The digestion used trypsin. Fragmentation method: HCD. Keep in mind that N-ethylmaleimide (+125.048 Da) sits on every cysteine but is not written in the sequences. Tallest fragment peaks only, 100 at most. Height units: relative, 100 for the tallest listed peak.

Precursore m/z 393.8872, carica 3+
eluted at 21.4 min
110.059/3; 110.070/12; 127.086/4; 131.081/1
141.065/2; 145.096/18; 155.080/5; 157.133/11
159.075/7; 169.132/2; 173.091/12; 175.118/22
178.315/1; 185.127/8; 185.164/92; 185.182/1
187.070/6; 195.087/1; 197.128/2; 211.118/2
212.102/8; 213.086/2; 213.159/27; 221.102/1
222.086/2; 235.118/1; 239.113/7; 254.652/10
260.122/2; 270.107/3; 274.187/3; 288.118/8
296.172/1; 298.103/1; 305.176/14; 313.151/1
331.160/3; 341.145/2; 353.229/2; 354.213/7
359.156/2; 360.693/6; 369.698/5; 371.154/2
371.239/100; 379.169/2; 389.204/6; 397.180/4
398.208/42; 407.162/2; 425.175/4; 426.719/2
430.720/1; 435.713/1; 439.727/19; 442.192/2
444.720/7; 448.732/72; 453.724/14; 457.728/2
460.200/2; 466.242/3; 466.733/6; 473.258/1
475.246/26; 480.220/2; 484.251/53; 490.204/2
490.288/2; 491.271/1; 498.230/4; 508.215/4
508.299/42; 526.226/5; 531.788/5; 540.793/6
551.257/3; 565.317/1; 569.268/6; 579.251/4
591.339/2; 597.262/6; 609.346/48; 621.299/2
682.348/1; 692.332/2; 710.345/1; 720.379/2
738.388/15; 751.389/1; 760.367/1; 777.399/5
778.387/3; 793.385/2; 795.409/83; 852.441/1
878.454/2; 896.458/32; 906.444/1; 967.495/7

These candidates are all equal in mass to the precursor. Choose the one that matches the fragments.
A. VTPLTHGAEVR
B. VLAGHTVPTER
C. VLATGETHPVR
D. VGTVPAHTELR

Answer C: VLATGETHPVR.

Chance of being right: 0.99
Fragment matches:
y3 371.239
a2 185.164
y7 795.409
y8++ 448.732
y9++ 484.251
y5 609.346
y7++ 398.208
y4 508.299
y8 896.458
b2 213.159
y9-H2O++ 475.246
y1 175.118
y8-H2O++ 439.727
int(AT-CO) 145.096
y6 738.388
y5++ 305.176
int(AT) 173.091
H immonium 110.070
int(LA-CO) 157.133
y4++ 254.652
int(TGE) 288.118
int(LA) 185.127
int(TG) 159.075
y9 967.495
int(TH) 239.113
y3-NH3 354.213
y10++ 540.793
int(GE) 187.070
y7-H2O++ 389.204
y6-H2O++ 360.693
y10-H2O++ 531.788
int(AT-H2O) 155.080
y7-H2O 777.399
y6++ 369.698
int(GETH) 425.175
y2 274.187
int(TGE-H2O) 270.107
y7-NH3 778.387
int(ATGE) 359.156
y3-H2O 353.229
y8-H2O 878.454
int(PV-CO) 169.132
int(TH-CO) 211.118
y5-H2O 591.339
y4-H2O 490.288
int(TG-H2O) 141.065
int(PV) 197.128
y6-H2O 720.379
y4-NH3 491.271
int(TG-CO) 131.081
int(HP) 235.118
int(TH-H2O) 221.102
y5-H2O++ 296.172